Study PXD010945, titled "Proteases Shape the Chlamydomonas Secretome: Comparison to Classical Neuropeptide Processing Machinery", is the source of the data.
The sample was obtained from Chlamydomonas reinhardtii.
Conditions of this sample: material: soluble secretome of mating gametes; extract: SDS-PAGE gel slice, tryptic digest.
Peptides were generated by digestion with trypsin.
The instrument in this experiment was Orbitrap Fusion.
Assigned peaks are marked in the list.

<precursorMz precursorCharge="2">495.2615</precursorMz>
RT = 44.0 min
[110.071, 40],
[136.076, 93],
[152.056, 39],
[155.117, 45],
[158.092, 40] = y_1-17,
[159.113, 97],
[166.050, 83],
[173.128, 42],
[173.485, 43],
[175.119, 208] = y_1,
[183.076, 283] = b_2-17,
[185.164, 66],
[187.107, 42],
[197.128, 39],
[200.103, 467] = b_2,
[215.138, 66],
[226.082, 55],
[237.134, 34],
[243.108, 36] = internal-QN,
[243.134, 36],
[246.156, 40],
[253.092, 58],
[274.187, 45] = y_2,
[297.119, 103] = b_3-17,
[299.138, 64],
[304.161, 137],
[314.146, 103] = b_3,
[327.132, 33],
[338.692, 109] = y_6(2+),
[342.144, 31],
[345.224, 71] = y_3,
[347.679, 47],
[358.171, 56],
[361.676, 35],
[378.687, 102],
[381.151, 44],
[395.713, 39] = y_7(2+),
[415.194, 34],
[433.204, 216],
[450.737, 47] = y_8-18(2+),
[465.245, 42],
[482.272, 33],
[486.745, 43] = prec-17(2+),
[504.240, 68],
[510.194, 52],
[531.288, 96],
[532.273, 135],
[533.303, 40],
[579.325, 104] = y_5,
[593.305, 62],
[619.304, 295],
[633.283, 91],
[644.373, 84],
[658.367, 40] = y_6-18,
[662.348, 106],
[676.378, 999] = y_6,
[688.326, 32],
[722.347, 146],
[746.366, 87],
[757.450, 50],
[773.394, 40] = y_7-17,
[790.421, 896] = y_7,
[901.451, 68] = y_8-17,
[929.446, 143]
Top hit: AQNPSFAVR
How sure: 0.99
Modifications: none; Formula: C43H68N14O13; Precursor error: -0.6 ppm; Share of listed intensity explained: 53%; Backbone bonds with an ion: 6 of 8; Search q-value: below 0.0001; From protein: Fungal lipase-type domain-containing protein (CHLRE_09g390615v5, A0A2K3DE56); Stretches of unproven order: A1-Q2, S5-F6